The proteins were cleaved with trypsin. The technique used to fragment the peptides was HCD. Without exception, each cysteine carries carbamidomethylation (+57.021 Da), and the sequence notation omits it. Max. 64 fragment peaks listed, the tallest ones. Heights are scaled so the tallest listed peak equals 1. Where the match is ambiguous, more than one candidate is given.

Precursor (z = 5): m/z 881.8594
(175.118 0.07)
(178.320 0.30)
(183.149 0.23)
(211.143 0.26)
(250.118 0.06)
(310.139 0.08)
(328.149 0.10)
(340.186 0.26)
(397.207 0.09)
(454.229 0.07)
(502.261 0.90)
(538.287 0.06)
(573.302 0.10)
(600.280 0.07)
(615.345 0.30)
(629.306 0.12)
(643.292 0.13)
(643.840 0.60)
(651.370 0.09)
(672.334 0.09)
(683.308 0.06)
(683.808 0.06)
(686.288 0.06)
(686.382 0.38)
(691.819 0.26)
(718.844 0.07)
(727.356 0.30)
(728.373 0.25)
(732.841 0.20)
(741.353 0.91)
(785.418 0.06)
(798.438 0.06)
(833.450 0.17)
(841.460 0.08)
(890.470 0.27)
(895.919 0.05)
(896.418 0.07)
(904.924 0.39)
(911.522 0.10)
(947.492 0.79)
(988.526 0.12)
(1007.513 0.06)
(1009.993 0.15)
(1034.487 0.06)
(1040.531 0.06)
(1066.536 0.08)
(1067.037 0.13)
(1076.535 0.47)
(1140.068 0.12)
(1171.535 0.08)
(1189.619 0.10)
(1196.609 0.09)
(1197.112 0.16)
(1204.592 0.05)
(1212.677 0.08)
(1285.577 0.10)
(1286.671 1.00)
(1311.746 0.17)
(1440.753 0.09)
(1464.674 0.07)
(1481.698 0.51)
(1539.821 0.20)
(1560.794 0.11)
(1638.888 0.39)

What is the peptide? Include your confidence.
NYAEHAKELDNPVPTEPLLFIKPGSCVVPLEGGFAIPTER
Probability correct: 99%
Runners-up: none

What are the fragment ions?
{"175.12": "y1 +R", "502.26": "y4 +PTE", "615.35": "y5 +I", "686.38": "y6 +A", "833.45": "y7 +F", "890.47": "y8 +G", "947.49": "y9 +G", "1076.54": "y10 +E", "1189.62": "y11 +L", "1286.67": "y12 +P", "643.84": "y12^2+", "1007.51": "y19^2+", "686.29": "b6", "1171.54": "b10", "1285.58": "b11 +N", "643.29": "b11^2+", "691.82": "b12^2+ +P", "1481.70": "b13 +V", "741.35": "b13^2+", "904.92": "b16^2+ +PTE", "1009.99": "b18^2+ +PL", "1066.54": "b19^2+ +L", "1140.07": "b20^2+ +F", "1196.61": "b21^2+ +I", "1040.53": "b28^3+", "683.31": "b12-NH3^2+", "1464.67": "b13-NH3", "732.84": "b13-NH3^2+", "895.92": "b16-H2O^2+", "896.42": "b16-NH3^2+", "250.12": "a2", "183.15": "int PL-CO", "211.14": "int PL", "310.14": "int PTE-H2O", "328.15": "int PTE", "340.19": "int EPL", "397.21": "int PLEG", "454.23": "int PLEGG", "538.29": "int PTEPL", "600.28": "int PGSCVV", "651.37": "int PTEPLL", "683.81": "b12-NH3^2+ isotope", "1067.04": "b19^2+ isotope", "1197.11": "b21^2+ isotope"}